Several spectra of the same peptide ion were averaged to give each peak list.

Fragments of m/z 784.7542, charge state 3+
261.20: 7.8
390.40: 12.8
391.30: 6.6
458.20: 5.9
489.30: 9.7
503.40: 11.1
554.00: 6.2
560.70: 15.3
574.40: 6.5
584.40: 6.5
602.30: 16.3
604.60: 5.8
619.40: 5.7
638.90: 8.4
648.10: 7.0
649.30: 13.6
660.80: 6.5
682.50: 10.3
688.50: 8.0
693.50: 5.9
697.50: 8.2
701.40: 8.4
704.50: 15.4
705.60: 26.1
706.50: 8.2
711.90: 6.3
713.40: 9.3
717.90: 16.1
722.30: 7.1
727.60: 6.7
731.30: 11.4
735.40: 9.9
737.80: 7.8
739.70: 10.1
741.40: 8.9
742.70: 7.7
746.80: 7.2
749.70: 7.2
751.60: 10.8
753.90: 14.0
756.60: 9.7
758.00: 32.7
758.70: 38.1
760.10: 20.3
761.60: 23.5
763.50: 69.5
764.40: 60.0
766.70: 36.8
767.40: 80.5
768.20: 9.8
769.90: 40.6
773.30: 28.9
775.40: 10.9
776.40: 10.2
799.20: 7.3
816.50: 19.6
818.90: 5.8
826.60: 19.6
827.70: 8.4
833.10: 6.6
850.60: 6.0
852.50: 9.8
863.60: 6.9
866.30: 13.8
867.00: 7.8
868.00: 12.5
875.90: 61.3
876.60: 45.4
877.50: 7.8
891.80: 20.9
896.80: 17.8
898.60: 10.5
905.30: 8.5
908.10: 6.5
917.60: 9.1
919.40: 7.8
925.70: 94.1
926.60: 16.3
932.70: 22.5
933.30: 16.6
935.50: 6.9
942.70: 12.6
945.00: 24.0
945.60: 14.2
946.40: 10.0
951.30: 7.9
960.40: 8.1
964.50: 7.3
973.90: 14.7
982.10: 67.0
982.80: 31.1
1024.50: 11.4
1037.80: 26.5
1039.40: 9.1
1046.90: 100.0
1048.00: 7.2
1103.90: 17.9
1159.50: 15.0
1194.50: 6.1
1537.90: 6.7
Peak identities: 489.30 -> y4; 688.50 -> y6 +QA; 816.50 -> y7 +Q; 945.60 -> y8 +E; 1159.50 -> y10 +TL; 705.60 -> y12++ +LH; 769.90 -> y13++ +E; 826.60 -> y14++ +L; 875.90 -> y15++ +V; 925.70 -> y16++ +V; 982.10 -> y17++ +L; 261.20 -> b2 +M[+15.9949]L; 503.40 -> b4 +EL; 602.30 -> b5 +V; 701.40 -> b6 +V; 648.10 -> b11++; 704.50 -> b12++ +L; 833.10 -> b14++ +EQ; 932.70 -> b16++ +QA; 867.00 -> y15-H2O++; 638.90 -> b11-H2O++; 760.10 -> b13-H2O++; 574.40 -> a5; 649.30 -> y11++ or y17-H2O+++; 1046.90 -> y18++ or b18++; 946.40 -> y8 M+1
Candidate: M[+15.9949]LELVVLELHTLEQQANDLK (prob. 99%)
Modifications: oxidation on M1 | Molecular formula: C103H174N26O34S | Calculated monoisotopic mass: 2351.2406 Da | Protein: Structural maintenance of chromosomes protein 3 (psm3, O42649) | Residues: 749-768 | Protein's organism: Schizosaccharomyces pombe

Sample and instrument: Source organism: Schizosaccharomyces pombe. The data were collected using CID fragmentation. Expect fragment mass errors of up to 0.5 m/z.